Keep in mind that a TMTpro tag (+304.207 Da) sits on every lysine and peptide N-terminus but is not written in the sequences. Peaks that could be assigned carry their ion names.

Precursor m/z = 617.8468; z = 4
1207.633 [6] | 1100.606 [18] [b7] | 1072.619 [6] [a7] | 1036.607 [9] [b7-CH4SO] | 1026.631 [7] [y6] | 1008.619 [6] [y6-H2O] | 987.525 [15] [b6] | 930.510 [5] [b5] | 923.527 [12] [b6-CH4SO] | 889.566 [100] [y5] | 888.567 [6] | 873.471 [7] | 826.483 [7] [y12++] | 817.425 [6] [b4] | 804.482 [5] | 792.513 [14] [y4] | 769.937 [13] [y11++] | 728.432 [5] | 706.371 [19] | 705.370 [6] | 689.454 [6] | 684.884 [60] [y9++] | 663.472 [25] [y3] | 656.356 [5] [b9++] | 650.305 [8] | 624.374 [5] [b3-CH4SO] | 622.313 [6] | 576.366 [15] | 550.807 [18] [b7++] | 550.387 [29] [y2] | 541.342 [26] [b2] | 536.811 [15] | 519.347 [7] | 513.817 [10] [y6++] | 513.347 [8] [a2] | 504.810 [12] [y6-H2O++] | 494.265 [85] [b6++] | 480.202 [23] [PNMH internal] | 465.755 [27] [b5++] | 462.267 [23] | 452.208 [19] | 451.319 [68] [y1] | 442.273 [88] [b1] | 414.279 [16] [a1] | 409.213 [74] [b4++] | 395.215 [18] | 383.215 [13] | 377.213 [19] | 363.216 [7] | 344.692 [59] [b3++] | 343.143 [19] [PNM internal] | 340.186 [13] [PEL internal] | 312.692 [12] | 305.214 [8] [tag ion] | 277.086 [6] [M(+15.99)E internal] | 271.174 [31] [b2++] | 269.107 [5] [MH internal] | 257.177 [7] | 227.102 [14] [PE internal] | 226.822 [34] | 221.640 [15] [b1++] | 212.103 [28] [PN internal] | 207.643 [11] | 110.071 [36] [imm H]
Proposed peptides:
  HVM(+15.99)ELGIPNMHPELVK | 99%
Modified residues: oxidation on M3; Elemental formula: C98[13C]14H184N24[15N]4O29S2; Calculated mass: 2467.3577 Da; Mass error: +0.2 ppm; Intensity explained: 79%; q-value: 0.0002; From protein: Ribonuclease Y 1 (rny1, Q6MNQ3); Location: 307-322; Organism: Bdellovibrio bacteriovorus; Precursor neutral mass: 2467.358 Da; Residues whose order the peaks leave open: P8-N9

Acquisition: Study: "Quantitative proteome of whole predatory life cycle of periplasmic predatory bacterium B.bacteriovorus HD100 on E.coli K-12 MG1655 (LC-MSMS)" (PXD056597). Species sampled: Bdellovibrio bacteriovorus HD100. Experimental condition: strain: HD100 and K-12 MG1655; material: cell pellet; genotype: wild type; medium: Ca/HEPES buffer. Digestion protease: trypsin. Instrument = Orbitrap Fusion Lumos.